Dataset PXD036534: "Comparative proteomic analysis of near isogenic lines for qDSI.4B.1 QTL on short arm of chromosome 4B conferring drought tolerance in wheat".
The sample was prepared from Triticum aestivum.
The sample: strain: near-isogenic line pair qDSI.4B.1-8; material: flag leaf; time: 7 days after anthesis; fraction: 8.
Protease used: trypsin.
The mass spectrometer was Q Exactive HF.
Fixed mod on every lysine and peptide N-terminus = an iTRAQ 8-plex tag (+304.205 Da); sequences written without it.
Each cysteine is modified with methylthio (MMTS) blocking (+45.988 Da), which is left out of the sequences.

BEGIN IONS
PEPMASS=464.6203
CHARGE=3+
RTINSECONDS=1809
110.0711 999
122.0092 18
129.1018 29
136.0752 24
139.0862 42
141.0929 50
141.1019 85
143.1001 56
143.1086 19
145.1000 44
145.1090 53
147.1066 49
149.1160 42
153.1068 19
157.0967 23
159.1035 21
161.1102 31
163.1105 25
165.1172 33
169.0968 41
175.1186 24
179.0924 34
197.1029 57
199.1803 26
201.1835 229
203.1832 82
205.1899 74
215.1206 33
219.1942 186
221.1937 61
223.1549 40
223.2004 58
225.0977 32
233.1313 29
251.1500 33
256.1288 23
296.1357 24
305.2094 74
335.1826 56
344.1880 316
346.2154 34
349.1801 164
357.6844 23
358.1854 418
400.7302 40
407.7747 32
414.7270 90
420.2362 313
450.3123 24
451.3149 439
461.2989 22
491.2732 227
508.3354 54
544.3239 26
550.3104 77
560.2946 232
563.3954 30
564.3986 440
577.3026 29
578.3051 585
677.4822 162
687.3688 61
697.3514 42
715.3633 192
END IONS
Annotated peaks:
ion	m/z
y1 +K	451.3149
y2 +L	564.3986
y3 +L	677.4822
y4^2 +H	407.7747
b1 +N(deam)	420.2362
b2 +A	491.2732
b3 +S	578.3051
b4 +H	715.3633
b4^2	358.1854
b5^2 +L	414.7270
b3-H2O	560.2946
b4-H2O	697.3514
b4-H2O^2	349.1801
a3	550.3104
a4	687.3688
internal-SH-CO	197.1029
internal-HL-CO	223.1549
internal-SH	225.0977
internal-HL	251.1500
internal-ASH	296.1357
immonium H	110.0711
intact tag	305.2094
Proposed sequence: N(deam)ASHLLK 0.99
PTMs: deamidation on N1
Calculated mass: 1390.8394 Da
Precursor error: -0.2 ppm
Backbone bonds with an ion: 6 of 6
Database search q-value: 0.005
Order not shown by the fragments: none